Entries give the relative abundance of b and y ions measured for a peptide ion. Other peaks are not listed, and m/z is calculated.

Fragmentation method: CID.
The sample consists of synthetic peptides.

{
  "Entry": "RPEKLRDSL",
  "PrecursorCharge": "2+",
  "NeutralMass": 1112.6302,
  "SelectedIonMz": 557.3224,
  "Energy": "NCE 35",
  "mz_values": [254.161,383.204,390.746,448.259,479.272,490.262,491.775,511.299,603.346,624.383,731.441,860.484,957.536],
  "intensity_values": [26,16,23,100,14,5,21,5,5,5,26,19,30],
  "ion": ["b2","b3","b6++","b7++","y8++","y4","b8++","b4","y5","b5","y6","y7","y8"]
}

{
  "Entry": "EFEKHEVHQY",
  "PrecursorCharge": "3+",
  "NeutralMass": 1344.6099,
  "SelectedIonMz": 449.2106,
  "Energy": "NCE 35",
  "mz_values": [182.081,310.140,406.161,406.688,470.735,518.746,535.257,546.267,582.775,608.791,675.310],
  "intensity_values": [19,19,5,9,32,14,7,5,100,2,7],
  "ion": ["y1","y2","b3","y6++","y7++","b8++","y8++","y4","b9++","y9++","y5"]
}

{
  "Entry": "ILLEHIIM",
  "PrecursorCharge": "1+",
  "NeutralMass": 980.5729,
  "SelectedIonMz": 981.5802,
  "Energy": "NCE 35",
  "mz_values": [513.285,606.361,642.328,719.445,755.412,832.529],
  "intensity_values": [5,33,1,100,2,62],
  "ion": ["y4","b5","y5","b6","y6","b7"]
}